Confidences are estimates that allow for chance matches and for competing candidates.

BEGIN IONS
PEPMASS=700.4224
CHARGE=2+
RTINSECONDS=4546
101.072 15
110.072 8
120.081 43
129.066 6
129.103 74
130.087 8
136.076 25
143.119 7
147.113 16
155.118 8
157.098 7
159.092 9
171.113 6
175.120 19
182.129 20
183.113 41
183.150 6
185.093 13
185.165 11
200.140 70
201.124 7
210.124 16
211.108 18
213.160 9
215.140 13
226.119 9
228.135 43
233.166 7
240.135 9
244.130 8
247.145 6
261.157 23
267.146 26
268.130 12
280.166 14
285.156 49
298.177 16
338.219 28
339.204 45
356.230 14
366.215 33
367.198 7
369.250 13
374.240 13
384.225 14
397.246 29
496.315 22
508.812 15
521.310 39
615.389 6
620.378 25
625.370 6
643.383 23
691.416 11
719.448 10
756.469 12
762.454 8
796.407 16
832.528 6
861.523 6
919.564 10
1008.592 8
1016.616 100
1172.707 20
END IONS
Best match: QVGVPSIVVFLNK
Match probability: 99%
Modified residues: none; Calculated mass: 1398.8235 Da; Backbone bonds with an ion: 11 of 12; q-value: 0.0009; Precursor neutral mass: 1398.830 Da
Annotation:
1016.616	y9
129.103	y1-H2O
200.140	a2
285.156	b3
228.135	b2
120.081	imm. F
183.113	internal-SI-H2O
521.310	y4
366.215	b4-H2O
397.246	internal-VPSI
267.146	b3-H2O
620.378	y5
643.383	internal-PSIVVF
261.157	y2
496.315	internal-PSIVV
1172.707	y11
211.108	b2-NH3
210.124	b2-H2O
298.177	internal-PSI
147.113	y1
508.812	y9^2
101.072	a1
280.166	internal-PSI-H2O
384.225	b4
356.230	y3-H2O
374.240	y3
185.093	internal-PS
268.130	b3-NH3
185.165	internal-IV-CO
691.416	precursor-H2O^2
919.564	y8
719.448	y6
213.160	internal-IV
244.130	y2-NH3
1008.592	b10-H2O
762.454	b8-H2O
130.087	y1-NH3
201.124	internal-SI
367.198	b4-NH3
157.098	internal-VG
861.523	b9-H2O
247.145	internal-VF
832.528	y7

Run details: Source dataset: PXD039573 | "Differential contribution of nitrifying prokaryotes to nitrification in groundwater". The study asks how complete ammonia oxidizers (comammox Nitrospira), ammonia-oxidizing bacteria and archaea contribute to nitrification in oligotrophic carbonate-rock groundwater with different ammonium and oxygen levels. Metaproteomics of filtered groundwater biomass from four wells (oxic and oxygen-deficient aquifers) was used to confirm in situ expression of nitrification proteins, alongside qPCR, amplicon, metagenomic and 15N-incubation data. The sample: material: groundwater filter biomass (0.2 µm); setting: karstic carbonate rock aquifer groundwater; extract: phenol-chloroform protein extract, in-gel tryptic digest. The proteins underwent trypsin digestion. The instrument was Q Exactive HF, and the fragmentation method was HCD.